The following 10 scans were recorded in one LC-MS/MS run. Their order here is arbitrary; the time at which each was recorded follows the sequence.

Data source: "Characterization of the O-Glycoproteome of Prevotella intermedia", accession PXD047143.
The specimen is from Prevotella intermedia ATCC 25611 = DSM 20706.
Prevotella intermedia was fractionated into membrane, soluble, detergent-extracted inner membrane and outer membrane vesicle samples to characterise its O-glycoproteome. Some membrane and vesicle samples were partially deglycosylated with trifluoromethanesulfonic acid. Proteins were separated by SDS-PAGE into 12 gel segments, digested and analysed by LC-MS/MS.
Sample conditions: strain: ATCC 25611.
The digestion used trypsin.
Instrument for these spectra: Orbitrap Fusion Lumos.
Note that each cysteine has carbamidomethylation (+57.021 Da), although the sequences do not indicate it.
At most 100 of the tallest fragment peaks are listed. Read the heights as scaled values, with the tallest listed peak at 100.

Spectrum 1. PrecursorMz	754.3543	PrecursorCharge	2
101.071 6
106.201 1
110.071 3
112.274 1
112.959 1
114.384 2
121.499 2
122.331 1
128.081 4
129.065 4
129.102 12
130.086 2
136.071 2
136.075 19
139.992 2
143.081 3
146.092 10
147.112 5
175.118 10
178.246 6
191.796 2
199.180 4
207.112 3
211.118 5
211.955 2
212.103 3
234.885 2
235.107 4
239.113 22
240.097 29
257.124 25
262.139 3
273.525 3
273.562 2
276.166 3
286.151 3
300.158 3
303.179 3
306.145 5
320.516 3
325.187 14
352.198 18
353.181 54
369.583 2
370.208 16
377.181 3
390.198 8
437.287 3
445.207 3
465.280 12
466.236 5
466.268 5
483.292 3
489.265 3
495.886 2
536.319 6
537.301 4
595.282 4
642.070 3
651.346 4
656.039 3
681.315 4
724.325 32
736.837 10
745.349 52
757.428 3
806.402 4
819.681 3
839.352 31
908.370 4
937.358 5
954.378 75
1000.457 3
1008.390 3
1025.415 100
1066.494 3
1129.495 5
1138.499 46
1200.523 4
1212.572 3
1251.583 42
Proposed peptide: QQLLAN[Deamidated]DEEYQR [99%]
Interpreted peaks: 101.071: a1; 136.075: imm Y; 175.118: y1; 239.113: b2-H2O; 240.097: b2-NH3; 257.124: b2; 286.151: y2-NH3; 303.179: y2; 352.198: b3-H2O; 353.181: b3-NH3; 370.208: b3; 465.280: b4-H2O; 466.236: y3; 466.268: b4-NH3; 483.292: b4; 536.319: b5-H2O; 537.301: b5-NH3; 595.282: y4; 651.346: b6-H2O; 681.315: y11-H2O++; 724.325: y5; 745.349: p-H2O++; 839.352: y6; 937.358: y7-NH3; 954.378: y7; 1008.390: y8-NH3; 1025.415: y8; 1138.499: y9; 1251.583: y10
Recorded at 31.9 min

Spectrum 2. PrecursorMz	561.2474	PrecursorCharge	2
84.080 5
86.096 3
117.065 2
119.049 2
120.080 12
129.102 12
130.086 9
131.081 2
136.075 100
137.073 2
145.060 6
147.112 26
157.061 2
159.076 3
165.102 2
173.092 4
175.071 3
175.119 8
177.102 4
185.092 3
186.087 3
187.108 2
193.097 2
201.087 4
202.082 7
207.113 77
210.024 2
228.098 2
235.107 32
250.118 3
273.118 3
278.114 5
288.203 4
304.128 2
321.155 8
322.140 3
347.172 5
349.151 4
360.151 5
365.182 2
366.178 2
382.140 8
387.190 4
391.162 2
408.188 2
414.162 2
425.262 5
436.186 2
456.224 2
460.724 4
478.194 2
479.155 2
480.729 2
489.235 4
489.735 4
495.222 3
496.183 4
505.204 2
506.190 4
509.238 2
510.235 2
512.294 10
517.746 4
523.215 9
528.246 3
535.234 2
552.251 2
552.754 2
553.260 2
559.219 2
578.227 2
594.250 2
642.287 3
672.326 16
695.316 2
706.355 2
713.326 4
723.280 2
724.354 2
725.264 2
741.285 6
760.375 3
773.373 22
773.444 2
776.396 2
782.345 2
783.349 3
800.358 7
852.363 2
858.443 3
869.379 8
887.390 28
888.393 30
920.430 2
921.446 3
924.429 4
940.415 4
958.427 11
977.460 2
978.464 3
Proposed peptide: YASSANYW[Dioxidation]K [90%]
Interpreted peaks: 84.080: imm K-NH3; 129.102: y1-H2O; 130.086: y1-NH3; 131.081: int AS-CO; 136.075: imm Y; 147.112: y1; 157.061: int SS-H2O; 159.076: int AS; 175.071: int SS; 186.087: int AN; 207.113: a2; 235.107: b2; 250.118: int NY-CO; 273.118: int SAN; 278.114: int NY; 304.128: b3-H2O; 322.140: b3; 347.172: y2-H2O; 349.151: int ANY; 360.151: int SSAN; 365.182: y2; 382.140: int YW[Dioxidation]; 391.162: b4-H2O; 436.186: int SANY; 496.183: int NYW[Dioxidation]; 510.235: y3-H2O; 528.246: y3; 594.250: b6; 642.287: y4; 713.326: y5; 782.345: y6-H2O; 800.358: y6; 869.379: y7-H2O; 887.390: y7; 888.393: y7 M+1; 940.415: y8-H2O; 958.427: y8
Recorded at 22.5 min

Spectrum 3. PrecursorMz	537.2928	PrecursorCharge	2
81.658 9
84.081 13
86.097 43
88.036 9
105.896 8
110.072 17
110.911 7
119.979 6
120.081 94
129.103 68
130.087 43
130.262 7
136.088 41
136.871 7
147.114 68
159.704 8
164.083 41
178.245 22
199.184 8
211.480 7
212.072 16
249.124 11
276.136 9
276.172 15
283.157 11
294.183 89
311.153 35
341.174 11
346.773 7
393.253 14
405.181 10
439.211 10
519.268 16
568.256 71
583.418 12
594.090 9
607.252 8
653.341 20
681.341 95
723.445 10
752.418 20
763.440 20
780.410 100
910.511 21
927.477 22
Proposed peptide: [Delta:H(2)C(2)]-HFQELVFK [85%]
Interpreted peaks: 84.081: imm K-NH3; 86.097: imm L/I; 110.072: imm H; 120.081: imm F; 129.103: y1-H2O; 130.087: y1-NH3; 136.088: a1; 147.114: y1; 164.083: b1; 276.136: int FQ; 276.172: y2-H2O; 283.157: a2; 294.183: y2; 311.153: b2; 341.174: b5++; 393.253: y3; 405.181: int FQE; 439.211: b3; 568.256: b4; 653.341: a5; 681.341: b5; 752.418: a6; 763.440: y6; 780.410: b6; 910.511: y7; 927.477: b7
Recorded at 43.1 min

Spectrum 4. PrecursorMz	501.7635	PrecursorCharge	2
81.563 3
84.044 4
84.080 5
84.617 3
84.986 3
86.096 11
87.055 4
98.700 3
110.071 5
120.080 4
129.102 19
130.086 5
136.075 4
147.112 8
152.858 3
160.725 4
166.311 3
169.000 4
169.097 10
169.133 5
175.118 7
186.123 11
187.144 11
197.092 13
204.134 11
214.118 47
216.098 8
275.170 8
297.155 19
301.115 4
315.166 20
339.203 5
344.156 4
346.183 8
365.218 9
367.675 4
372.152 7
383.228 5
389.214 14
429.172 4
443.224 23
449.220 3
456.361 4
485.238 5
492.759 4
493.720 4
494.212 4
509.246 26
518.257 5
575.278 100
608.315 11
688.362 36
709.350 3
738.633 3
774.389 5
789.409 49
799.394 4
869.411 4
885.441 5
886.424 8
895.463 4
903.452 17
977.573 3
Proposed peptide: VNTIGENAGK [99%]
Interpreted peaks: 84.044: imm E-H2O; 84.080: imm K-NH3; 86.096: imm L/I; 87.055: imm N; 129.102: y1-H2O; 130.086: y1-NH3; 147.112: y1; 186.123: a2; 197.092: b2-NH3; 204.134: y2; 214.118: b2; 216.098: int NT; 275.170: y3; 297.155: b3-H2O; 301.115: int GEN; 315.166: b3; 372.152: int GENA; 389.214: y4; 443.224: y9-H2O++; 492.759: p-H2O++; 518.257: y5; 575.278: y6; 688.362: y7; 789.409: y8; 799.394: b8; 885.441: y9-H2O; 886.424: y9-NH3; 903.452: y9
Recorded at 20.8 min

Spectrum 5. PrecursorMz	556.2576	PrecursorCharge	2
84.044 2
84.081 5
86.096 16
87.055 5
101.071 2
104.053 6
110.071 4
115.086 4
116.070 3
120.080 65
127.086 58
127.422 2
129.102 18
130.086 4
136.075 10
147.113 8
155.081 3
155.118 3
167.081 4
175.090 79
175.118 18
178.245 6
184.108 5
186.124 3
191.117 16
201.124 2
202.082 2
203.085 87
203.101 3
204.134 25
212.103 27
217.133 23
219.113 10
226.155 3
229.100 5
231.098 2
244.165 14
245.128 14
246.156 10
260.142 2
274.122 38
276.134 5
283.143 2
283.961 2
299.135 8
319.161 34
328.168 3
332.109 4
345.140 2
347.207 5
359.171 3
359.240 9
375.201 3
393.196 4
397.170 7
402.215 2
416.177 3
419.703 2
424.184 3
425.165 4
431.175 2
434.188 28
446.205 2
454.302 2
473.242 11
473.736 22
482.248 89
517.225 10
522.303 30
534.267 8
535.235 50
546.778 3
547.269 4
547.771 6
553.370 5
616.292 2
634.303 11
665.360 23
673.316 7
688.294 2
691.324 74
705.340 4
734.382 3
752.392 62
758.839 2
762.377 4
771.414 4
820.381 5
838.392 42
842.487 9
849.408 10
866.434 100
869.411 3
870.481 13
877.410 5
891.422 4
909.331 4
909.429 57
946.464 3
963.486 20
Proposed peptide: AMAFGVTN[Deamidated]DGK [99%]
Interpreted peaks: 84.081: imm K-NH3; 104.053: imm M; 120.080: imm F; 129.102: y1-H2O; 130.086: y1-NH3; 147.113: y1; 175.090: a2; 186.124: y2-H2O; 191.117: int AF-CO; 201.124: int VT; 203.085: b2; 204.134: y2; 219.113: int AF; 274.122: b3; 276.134: int AFG; 319.161: y3; 332.109: int TN[Deamidated]D; 375.201: int AFGV; 416.177: y4-H2O; 419.703: y8++; 431.175: int VTN[Deamidated]D; 434.188: y4; 517.225: y5-H2O; 535.235: y5; 616.292: y6-H2O; 634.303: y6; 673.316: y7-H2O; 691.324: y7; 820.381: y8-H2O; 838.392: y8; 891.422: y9-H2O; 909.429: y9
Recorded at 33.5 min

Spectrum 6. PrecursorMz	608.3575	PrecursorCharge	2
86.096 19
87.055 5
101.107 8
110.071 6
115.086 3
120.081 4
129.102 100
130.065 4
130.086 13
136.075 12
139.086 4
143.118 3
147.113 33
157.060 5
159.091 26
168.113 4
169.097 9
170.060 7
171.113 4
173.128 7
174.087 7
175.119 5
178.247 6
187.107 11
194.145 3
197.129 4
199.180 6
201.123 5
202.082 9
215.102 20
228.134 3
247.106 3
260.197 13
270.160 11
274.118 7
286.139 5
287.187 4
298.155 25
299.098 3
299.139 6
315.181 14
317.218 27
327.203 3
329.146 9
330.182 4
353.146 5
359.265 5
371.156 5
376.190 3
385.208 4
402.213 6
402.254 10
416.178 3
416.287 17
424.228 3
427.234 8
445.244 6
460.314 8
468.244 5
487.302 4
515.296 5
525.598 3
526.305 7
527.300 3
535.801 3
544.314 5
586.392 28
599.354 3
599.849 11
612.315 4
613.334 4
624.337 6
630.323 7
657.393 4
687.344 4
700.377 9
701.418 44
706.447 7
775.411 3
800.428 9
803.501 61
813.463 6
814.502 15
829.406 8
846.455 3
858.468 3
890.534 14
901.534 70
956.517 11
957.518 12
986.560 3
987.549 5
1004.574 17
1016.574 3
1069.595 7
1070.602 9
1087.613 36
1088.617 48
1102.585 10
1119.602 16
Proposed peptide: KWSLN[Deamidated]GIVGIK [99%]
Interpreted peaks: 86.096: imm L/I; 101.107: a1; 129.102: y1-H2O; 130.086: y1-NH3; 143.118: int GI-CO; 147.113: y1; 159.091: imm W; 171.113: int GI; 173.128: int SL-CO; 201.123: int SL; 260.197: y2; 274.118: int WS; 286.139: int LN[Deamidated]G; 287.187: a2; 298.155: b2-NH3; 315.181: b2; 317.218: y3; 327.203: int GIVG; 385.208: int N[Deamidated]GIV; 402.213: b3; 416.287: y4; 487.302: a4; 515.296: b4; 526.305: b10-H2O++; 535.801: y10-NH3++; 544.314: y10++; 586.392: y6; 599.354: p-H2O++; 599.849: p-NH3++; 612.315: b5-H2O; 630.323: b5; 687.344: b6; 701.418: y7; 800.428: b7; 814.502: y8; 901.534: y9; 956.517: b9; 957.518: b9 M+1; 1069.595: b10; 1087.613: y10; 1088.617: y10 M+1
Recorded at 40.8 min

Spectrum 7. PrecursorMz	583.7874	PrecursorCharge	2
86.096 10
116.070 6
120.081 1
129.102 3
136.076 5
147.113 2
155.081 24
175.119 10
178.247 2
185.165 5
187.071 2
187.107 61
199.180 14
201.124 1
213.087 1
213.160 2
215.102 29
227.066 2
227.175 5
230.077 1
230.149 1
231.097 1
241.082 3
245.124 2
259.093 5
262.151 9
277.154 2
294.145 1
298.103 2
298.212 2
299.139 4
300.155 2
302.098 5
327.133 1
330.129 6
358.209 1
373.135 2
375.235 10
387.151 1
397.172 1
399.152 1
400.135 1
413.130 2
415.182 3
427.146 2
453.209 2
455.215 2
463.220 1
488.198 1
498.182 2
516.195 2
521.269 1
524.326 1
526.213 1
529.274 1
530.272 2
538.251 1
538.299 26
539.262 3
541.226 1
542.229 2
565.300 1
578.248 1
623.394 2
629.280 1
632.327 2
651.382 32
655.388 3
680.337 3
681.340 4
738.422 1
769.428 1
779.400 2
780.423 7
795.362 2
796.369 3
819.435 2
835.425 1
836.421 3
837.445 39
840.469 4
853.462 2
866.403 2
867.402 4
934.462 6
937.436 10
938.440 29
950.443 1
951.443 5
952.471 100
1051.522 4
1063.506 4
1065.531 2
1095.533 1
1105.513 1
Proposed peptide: AE[Methyl]DGELYISR [90%]
Interpreted peaks: 86.096: imm L/I; 136.076: imm Y; 175.119: y1; 187.071: int GE; 187.107: a2; 201.124: int IS; 215.102: b2; 231.097: int E[Methyl]D-CO; 241.082: int E[Methyl]D-H2O; 245.124: y2-NH3; 259.093: int E[Methyl]D; 262.151: y2; 277.154: int LY; 300.155: int GEL; 302.098: int DGE; 330.129: b3; 358.209: y3-NH3; 375.235: y3; 387.151: b4; 415.182: int DGEL; 463.220: int GELY; 488.198: a5; 498.182: b5-H2O; 516.195: b5; 521.269: y4-NH3; 538.299: y4; 539.262: y9-H2O++; 629.280: b6; 651.382: y5; 780.423: y6; 819.435: y7-H2O; 837.445: y7; 934.462: y8-H2O; 952.471: y8; 1095.533: y9
Recorded at 33.4 min

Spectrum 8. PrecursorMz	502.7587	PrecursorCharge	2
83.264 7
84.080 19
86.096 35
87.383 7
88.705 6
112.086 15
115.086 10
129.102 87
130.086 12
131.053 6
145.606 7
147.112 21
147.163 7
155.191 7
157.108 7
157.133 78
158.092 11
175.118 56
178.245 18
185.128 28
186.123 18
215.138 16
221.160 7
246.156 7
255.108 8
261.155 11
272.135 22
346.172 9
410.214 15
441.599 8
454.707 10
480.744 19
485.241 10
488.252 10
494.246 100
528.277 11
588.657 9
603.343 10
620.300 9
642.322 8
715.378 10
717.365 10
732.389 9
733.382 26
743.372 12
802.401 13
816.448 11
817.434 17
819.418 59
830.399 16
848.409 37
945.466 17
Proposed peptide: RDIE[Methyl]NTSR [90%]
Interpreted peaks: 86.096: imm L/I; 112.086: imm R-NH3; 157.108: y1-H2O; 158.092: y1-NH3; 175.118: y1; 255.108: b2-NH3; 272.135: b2; 346.172: y3-NH3; 494.246: p-NH3++; 528.277: b4; 620.300: y5; 642.322: b5; 715.378: y6-H2O; 733.382: y6; 743.372: b6; 802.401: a7; 830.399: b7; 848.409: y7
Recorded at 18.2 min

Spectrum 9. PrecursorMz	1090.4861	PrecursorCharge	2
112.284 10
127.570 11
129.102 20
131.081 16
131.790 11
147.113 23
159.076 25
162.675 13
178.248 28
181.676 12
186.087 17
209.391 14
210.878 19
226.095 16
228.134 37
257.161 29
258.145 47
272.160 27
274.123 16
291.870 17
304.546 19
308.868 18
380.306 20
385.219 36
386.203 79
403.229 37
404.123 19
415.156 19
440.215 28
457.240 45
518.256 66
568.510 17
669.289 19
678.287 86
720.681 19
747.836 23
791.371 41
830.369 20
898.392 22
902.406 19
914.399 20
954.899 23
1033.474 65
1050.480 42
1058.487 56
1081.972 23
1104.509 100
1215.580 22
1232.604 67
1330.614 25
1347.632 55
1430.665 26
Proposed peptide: SALNANDM[Oxidation]N[Deamidated]KANQLCDQQK [98%]
Interpreted peaks: 129.102: y1-H2O; 131.081: a2; 147.113: y1; 159.076: b2; 186.087: int NA; 228.134: int LN; 257.161: y2-H2O; 258.145: y2-NH3; 272.160: b3; 274.123: int LC; 385.219: y3-H2O; 386.203: b4; 403.229: y3; 404.123: int CDQ; 415.156: int NAND; 440.215: b5-NH3; 457.240: b5; 518.256: y4; 669.289: b7-NH3; 678.287: y5; 747.836: y12++; 791.371: y6; 902.406: y7-NH3; 1033.474: y8; 1058.487: p-CH4SO++; 1081.972: p-NH3++; 1104.509: y9; 1215.580: y10-NH3; 1232.604: y10; 1330.614: y11-NH3; 1347.632: y11; 1430.665: y12-CH4SO
Recorded at 23.7 min

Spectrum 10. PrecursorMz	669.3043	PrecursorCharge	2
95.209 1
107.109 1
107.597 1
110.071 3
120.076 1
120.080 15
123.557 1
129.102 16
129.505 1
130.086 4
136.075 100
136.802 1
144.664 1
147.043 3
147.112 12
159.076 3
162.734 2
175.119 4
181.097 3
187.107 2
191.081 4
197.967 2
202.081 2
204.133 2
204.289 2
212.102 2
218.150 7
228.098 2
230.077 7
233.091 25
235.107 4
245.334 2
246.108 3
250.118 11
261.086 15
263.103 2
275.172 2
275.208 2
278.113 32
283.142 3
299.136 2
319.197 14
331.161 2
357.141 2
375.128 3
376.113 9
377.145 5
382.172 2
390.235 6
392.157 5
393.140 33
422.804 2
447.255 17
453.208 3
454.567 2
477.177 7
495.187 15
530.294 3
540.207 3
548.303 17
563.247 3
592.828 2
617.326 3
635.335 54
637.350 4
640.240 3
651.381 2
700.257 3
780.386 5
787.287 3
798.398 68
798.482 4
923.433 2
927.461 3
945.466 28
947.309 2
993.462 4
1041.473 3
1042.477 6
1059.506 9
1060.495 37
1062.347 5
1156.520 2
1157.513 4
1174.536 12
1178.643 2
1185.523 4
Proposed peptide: YNN[Deamidated]FYSTGATAK [99%]
Interpreted peaks: 120.080: imm F; 129.102: y1-H2O; 130.086: y1-NH3; 136.075: imm Y; 147.112: y1; 159.076: int TG; 202.081: int NN[Deamidated]-CO; 218.150: y2; 228.098: int STG-H2O; 230.077: int NN[Deamidated]; 235.107: int N[Deamidated]F-CO; 246.108: int STG; 250.118: a2; 261.086: b2-NH3; 263.103: int N[Deamidated]F; 278.113: b2; 319.197: y3; 331.161: int TGAT; 375.128: b3-H2O; 376.113: b3-NH3; 377.145: int NN[Deamidated]F; 390.235: y4; 393.140: b3; 447.255: y5; 530.294: y6-H2O; 540.207: b4; 548.303: y6; 617.326: y7-H2O; 635.335: y7; 780.386: y8-H2O; 798.398: y8; 927.461: y9-H2O; 945.466: y9; 1042.477: y10-H2O; 1060.495: y10; 1156.520: y11-H2O; 1157.513: y11-NH3; 1174.536: y11
Recorded at 29.0 min